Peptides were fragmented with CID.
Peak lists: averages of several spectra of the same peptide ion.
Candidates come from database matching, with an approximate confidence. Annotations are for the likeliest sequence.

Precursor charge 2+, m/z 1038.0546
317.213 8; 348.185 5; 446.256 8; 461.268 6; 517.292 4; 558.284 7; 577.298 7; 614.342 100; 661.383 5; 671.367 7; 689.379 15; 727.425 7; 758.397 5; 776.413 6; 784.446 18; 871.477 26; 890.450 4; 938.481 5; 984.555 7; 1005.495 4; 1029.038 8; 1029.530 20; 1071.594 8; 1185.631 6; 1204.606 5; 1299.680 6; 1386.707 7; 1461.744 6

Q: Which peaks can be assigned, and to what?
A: y6+ = 614.342, y9+ = 871.477, precursor-NH3++ = 1029.530, y8+ = 784.446, b6+ = 689.379, y4+ = 446.256, y11+ = 1071.594, precursor-H2O++ = 1029.038, y3+ = 317.213, b6-H2O+ = 671.367, b5-H2O+ = 558.284, y10+ = 984.555, y7+ = 727.425, y14+ = 1386.707, b14+ = 1461.744, y13+ = 1299.680, b7+ = 776.413, y12+ = 1185.631, b4+ = 461.268, b3+ = 348.185, b7-H2O+ = 758.397, b11+ = 1204.606, a6+ = 661.383, b8+ = 890.450, y5+ = 517.292

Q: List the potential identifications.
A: {"LSFLDLSNNSLSGLPAELGK": 0.99}